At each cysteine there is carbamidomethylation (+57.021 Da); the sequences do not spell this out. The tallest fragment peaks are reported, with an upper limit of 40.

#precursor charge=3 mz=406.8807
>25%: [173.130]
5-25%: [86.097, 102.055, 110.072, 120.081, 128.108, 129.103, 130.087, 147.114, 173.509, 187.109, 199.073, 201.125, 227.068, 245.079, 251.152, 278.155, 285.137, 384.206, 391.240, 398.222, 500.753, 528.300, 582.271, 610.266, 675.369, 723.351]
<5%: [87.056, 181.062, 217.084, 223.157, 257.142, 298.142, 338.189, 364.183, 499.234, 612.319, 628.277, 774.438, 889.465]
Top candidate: SIEDVFHLMK
Certainty: near certain
Mods: none
Monoisotopic mass: 1217.6114 Da
Matched intensity: 81%
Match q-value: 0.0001
Species: Saccharomyces cerevisiae
Residues the ladder does not order: S1-I2
Fragment matches: 147.114: y1; 278.155: y2; 391.240: y3; 528.300: y4; 675.369: y5; 338.189: y5^2; 774.438: y6; 889.465: y7; 201.125: b2; 129.103: y1-H2O; 130.087: y1-NH3; 500.753: y8-H2O^2; 173.130: a2; 217.084: internal ED-CO; 223.157: internal HL-CO; 227.068: internal ED-H2O; 245.079: internal ED; 251.152: internal HL; 257.142: internal FH-CO; 285.137: internal FH; 384.206: internal VFH; 398.222: internal FHL; 499.234: internal DVFH; 86.097: Imm-L/I; 102.055: Imm-E; 110.072: Imm-H; 120.081: Imm-F

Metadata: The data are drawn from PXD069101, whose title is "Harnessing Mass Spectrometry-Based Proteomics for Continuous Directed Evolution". The sample under study is from Saccharomyces cerevisiae. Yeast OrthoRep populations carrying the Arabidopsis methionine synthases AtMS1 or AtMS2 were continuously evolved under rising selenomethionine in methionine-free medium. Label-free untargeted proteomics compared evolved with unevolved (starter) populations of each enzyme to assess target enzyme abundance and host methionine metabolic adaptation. Freeze-dried yeast cells lysed in SDS buffer with heat and sonication, SP3 trypsin digestion; nanoflow C18 reversed-phase LC (26 min gradient) on Orbitrap Fusion, DDA, label-free (MaxQuant LFQ). Recorded for this sample: method: nano C18 LC, Orbitrap Fusion DDA, label-free. Peptides were generated by digestion with trypsin. Tandem mass spectra were obtained by HCD.